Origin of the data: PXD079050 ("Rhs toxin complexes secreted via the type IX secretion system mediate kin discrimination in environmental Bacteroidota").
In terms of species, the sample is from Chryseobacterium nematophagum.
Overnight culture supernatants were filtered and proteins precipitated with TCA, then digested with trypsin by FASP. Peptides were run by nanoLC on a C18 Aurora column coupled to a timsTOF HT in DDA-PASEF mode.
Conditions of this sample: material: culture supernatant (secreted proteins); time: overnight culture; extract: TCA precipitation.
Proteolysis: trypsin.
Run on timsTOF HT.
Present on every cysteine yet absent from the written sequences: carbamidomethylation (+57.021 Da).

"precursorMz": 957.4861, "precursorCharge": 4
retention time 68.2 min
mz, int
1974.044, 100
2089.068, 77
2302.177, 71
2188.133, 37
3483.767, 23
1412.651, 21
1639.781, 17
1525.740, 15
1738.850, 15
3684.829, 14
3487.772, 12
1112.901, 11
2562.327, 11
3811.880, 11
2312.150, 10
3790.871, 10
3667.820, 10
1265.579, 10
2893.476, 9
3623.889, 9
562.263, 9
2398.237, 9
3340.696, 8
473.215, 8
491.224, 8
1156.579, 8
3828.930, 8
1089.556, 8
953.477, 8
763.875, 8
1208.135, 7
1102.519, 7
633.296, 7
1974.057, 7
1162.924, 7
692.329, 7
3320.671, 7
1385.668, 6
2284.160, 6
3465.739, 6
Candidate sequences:
#1 AANSFAEDKPAYFLNVDPFYYIQTDKGFIKEPK	90%
Mods: none
Share of listed intensity explained: 79%
Cleavages seen: 12 of 32
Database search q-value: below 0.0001
Observed mass: 3825.915 Da
Annotation: 473.215 b5-H2O | 491.224 b5 | 562.263 b6 | 633.296 b12++ | 1102.519 b11 | 1112.901 y28+++ | 1208.135 y20++ | 1265.579 b12 | 1412.651 b13 | 1525.740 b14 | 1639.781 b15 | 1738.850 b16 | 1974.044 y16 | 2089.068 y17 | 2188.133 y18 | 2284.160 y19-H2O | 2302.177 y19 | 2398.237 y20-NH3 | 2562.327 y21 | 2893.476 y24 | 3465.739 y29-H2O | 3483.767 y29 | 3667.820 y31-NH3 | 3684.829 y31